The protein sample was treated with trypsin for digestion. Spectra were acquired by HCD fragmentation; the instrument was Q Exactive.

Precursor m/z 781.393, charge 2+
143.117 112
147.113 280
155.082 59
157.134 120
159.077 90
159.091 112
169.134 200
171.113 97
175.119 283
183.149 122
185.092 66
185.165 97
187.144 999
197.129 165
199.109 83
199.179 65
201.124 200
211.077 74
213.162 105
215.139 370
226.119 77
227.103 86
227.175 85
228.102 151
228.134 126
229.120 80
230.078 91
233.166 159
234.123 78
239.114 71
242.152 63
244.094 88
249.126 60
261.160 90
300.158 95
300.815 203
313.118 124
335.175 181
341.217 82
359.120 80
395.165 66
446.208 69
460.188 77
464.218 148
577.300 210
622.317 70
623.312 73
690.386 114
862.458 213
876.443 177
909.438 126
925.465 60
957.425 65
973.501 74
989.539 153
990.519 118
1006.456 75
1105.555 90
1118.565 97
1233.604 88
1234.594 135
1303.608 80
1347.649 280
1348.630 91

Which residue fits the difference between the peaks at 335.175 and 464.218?
Gap 129.043: glutamate (E), residue mass 129.043.

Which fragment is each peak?
147.113: y1, 187.144: a2, 197.129: b2-H2O, 215.139: b2, 335.175: y3, 359.120: int(NDE), 446.208: y4-H2O, 464.218: y4, 577.300: y5, 690.386: y6, 876.443: y7, 989.539: y8, 1118.565: y9, 1233.604: y10, 1347.649: y11

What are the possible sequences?
#1 TLNDELE(+57.02)IIEGMK [fairly high]

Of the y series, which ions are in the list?
y1, y3, y4, y5, y6, y7, y8, y9, y10 and y11.

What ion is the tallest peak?
The ion observed at m/z 187.144 is a2. It represents the first 2 residues (TL), charge 1+, minus CO.